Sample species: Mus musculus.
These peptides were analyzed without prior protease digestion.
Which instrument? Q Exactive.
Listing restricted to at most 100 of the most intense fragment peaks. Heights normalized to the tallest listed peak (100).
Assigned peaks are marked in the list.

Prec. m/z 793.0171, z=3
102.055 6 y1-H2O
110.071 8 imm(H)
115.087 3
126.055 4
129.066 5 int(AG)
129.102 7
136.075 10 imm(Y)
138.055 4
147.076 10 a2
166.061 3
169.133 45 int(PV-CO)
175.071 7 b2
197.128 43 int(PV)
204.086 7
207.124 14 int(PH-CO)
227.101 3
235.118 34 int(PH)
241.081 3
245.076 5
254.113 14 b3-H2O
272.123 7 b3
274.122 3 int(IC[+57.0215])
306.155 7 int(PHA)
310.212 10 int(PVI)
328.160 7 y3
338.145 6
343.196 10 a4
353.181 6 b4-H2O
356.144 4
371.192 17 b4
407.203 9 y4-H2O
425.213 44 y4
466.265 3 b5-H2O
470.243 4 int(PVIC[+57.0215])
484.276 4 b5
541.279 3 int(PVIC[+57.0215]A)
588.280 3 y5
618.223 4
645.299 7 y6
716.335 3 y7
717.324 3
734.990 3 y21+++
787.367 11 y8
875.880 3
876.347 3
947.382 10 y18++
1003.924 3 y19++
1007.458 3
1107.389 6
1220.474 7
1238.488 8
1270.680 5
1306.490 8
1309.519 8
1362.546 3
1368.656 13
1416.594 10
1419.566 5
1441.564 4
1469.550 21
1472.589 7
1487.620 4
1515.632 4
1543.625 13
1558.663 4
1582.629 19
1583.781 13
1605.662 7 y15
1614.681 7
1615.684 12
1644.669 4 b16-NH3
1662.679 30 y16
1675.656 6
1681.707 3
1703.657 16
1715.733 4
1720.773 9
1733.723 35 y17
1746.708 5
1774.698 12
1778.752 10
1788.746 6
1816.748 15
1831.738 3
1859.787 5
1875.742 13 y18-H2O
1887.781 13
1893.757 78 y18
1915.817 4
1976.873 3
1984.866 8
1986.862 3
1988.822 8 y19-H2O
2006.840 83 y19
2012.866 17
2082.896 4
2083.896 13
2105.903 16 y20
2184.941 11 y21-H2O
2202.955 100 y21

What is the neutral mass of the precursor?
From (m/z − 1.00728) × 3 we get 2376.029 Da.

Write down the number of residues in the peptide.
23 amino acid residues.

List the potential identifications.
SSPVIC[+57.0215]AGGQDRC[+57.0215]SDAAGYPHAT
Match confidence: 99%